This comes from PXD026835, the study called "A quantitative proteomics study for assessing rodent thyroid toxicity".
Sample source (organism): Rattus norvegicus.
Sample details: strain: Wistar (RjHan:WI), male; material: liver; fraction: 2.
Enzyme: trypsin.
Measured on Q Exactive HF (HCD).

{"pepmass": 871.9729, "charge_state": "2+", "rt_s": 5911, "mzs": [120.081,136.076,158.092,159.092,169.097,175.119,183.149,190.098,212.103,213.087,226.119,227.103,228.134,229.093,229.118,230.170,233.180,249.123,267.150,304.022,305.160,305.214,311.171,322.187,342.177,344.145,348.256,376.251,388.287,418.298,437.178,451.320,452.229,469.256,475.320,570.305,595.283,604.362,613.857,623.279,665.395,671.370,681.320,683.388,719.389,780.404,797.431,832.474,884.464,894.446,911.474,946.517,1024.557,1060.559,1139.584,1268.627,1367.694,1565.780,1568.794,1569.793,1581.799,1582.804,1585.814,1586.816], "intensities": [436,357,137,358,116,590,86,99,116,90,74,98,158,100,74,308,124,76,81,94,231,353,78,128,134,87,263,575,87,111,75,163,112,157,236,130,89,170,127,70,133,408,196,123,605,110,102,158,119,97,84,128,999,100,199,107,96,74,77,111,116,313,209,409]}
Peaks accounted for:
- 175.12: y_1 +R
- 322.19: y_2 +F
- 469.26: y_3 +F
- 570.31: y_4 +T
- 683.39: y_5 +L
- 797.43: y_6 +N
- 911.47: y_7 +N
- 1024.56: y_8 +L
- 1139.58: y_9 +D
- 1268.63: y_10 +E
- 1367.69: y_11 +V
- 376.25: b_1 +[TMTpro]-A
- 475.32: b_2 +V
- 604.36: b_3 +E
- 719.39: b_4 +D
- 832.47: b_5 +L
- 946.52: b_6 +N
- 1060.56: b_7 +N
- 158.09: y_1-NH3
- 305.16: y_2-NH3
- 452.23: y_3-NH3
- 780.40: y_6-NH3
- 894.45: y_7-NH3
- 348.26: a_1
- 228.13: int. LN
- 229.09: int. NN
- 229.12: int. VE
- 249.12: int. TF
- 342.18: int. LNN
- 344.15: int. VED
- 120.08: imm F
- 305.21: whole tag
Candidate: [TMTpro]-AVEDLNNLTFFR
Reliability: 0.99
Mods: a TMTpro tag on the N-terminus
Chemical formula: C73[13C]7H124N18[15N]2O23
Cleavages seen: 11 of 11
Order not shown by the fragments: none